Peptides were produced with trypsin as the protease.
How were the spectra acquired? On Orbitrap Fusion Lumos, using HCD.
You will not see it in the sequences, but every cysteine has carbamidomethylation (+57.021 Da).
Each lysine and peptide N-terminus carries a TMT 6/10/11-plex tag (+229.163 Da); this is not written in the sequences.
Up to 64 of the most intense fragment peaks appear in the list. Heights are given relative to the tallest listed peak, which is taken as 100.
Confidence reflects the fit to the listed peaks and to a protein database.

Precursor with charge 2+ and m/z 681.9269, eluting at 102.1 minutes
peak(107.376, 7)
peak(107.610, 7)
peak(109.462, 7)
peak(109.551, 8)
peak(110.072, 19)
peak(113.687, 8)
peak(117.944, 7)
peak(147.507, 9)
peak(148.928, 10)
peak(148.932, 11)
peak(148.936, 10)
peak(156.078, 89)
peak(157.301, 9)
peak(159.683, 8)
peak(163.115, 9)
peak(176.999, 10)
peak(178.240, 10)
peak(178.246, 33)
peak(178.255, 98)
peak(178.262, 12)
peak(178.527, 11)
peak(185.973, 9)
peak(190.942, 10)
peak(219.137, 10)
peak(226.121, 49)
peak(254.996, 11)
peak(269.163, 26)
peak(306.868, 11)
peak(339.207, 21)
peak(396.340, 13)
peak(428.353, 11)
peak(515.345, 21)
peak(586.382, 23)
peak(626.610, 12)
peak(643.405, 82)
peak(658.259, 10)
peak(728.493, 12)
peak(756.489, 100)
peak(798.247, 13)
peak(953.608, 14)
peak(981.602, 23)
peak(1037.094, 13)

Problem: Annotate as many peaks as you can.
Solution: 756.489 b6 | 156.078 y1 | 643.405 b5 | 226.121 int PQ | 269.163 y2 | 981.602 b8 | 586.382 b4 | 515.345 b3 | 339.207 int LPQ | 110.072 immonium H | 953.608 a8 | 728.493 a6

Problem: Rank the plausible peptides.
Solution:
#1 TLAAGLPQILH, 0.99

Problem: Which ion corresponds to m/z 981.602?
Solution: m/z: 981.602 | Ion: b8 | Description: the first 8 residues (TLAAGLPQ), charge 1+

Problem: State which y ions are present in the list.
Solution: y1 and y2.